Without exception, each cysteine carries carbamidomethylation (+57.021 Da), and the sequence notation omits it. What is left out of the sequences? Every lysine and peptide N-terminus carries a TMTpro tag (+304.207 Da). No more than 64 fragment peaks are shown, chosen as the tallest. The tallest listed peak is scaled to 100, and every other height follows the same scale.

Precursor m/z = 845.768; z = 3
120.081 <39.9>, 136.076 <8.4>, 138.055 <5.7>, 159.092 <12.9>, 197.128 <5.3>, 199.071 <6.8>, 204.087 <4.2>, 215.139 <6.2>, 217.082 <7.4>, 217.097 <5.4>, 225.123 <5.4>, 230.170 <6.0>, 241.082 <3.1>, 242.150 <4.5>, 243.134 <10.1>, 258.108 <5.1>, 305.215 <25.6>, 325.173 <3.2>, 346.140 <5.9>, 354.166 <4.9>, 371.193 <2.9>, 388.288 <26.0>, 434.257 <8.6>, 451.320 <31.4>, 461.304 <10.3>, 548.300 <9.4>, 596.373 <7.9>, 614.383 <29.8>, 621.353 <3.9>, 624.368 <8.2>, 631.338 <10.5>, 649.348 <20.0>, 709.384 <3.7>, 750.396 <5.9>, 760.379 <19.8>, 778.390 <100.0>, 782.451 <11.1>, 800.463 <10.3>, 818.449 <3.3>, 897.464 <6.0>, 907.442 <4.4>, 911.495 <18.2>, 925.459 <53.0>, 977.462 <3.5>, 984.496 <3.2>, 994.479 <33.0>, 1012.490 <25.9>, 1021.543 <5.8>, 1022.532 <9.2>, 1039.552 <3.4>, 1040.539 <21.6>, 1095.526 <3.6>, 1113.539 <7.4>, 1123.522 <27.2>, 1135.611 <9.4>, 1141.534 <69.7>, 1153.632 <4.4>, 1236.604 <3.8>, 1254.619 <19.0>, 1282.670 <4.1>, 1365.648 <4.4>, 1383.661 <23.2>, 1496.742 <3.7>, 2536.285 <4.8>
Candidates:
- ENTEFSELELQE[-18.0106]WYK, 0.90
Modifications: dehydration on E12
Theoretical neutral mass: 2534.2826 Da
Matched intensity: 84%
Cleavages seen: 14 of 14
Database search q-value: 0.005
Observed mass: 2534.282 Da
Residues whose order the peaks leave open: none
Explained peaks: 120.081 (F immonium) | 136.076 (Y immonium) | 159.092 (W immonium) | 199.071 (SE-H2O internal) | 215.139 (EL-CO internal) | 217.082 (SE internal) | 225.123 (EL-H2O internal) | 242.150 (LQ internal) | 243.134 (EL internal) | 305.215 (whole tag) | 371.193 (ELQ internal) | 434.257 (b1) | 451.320 (y1) | 548.300 (b2) | 596.373 (y2-H2O) | 614.383 (y2) | 621.353 (a3) | 631.338 (b3-H2O) | 649.348 (b3) | 750.396 (a4) | 760.379 (b4-H2O) | 778.390 (b4) | 782.451 (y3-H2O) | 800.463 (y3) | 897.464 (a5) | 907.442 (b5-H2O) | 911.495 (y4) | 925.459 (b5) | 984.496 (a6) | 994.479 (b6-H2O) | 1012.490 (b6) | 1021.543 (y5-H2O) | 1022.532 (y5-NH3) | 1039.552 (y5) | 1113.539 (a7) | 1123.522 (b7-H2O) | 1135.611 (y6-NH3) | 1141.534 (b7) | 1236.604 (b8-H2O) | 1254.619 (b8) | 1365.648 (b9-H2O) | 1383.661 (b9) | 1496.742 (b10)

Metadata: Organism: Rattus norvegicus. Conditions of this sample: material: hippocampus; time: young adult (8 weeks old at start); tmt mix: ethanol gavage and water gavage rats; fraction: 16. Digestion enzyme: trypsin. The instrument was Q Exactive HF.